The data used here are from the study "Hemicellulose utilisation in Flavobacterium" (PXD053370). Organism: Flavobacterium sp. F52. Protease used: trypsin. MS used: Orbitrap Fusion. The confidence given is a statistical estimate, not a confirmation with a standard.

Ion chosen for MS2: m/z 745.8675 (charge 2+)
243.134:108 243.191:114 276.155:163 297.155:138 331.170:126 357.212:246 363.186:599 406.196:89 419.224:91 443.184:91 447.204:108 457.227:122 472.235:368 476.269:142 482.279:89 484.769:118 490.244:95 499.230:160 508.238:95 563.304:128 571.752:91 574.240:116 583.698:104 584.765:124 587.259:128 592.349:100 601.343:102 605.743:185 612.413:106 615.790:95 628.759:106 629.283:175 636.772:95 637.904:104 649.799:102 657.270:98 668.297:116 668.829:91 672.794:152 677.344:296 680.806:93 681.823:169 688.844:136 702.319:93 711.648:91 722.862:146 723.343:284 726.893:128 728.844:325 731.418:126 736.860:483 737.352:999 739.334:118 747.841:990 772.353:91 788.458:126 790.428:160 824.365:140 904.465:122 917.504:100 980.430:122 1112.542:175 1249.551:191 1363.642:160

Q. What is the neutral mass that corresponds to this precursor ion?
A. 1489.720 Da. Working: subtract the proton mass 1.00728 from the m/z, then multiply by 2.

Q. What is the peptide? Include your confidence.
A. KLDDDNLNSLSEK - near certain, 99%

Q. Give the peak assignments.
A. y2 276.155; b3 357.212; y3 363.186; b4 472.235; y4 476.269; b9-H2O^2 499.230; b9^2 508.238; y5 563.304; b5 587.259; y6 677.344; y12^2 681.823; precursor-H2O^2 736.860; precursor-NH3^2 737.352; y7 790.428; y8 904.465; y11 1249.551

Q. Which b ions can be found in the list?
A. b3, b4, b5 and b9.

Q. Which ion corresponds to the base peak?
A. The signal at m/z 737.352 is annotated precursor-NH3^2: the whole peptide after loss of ammonia.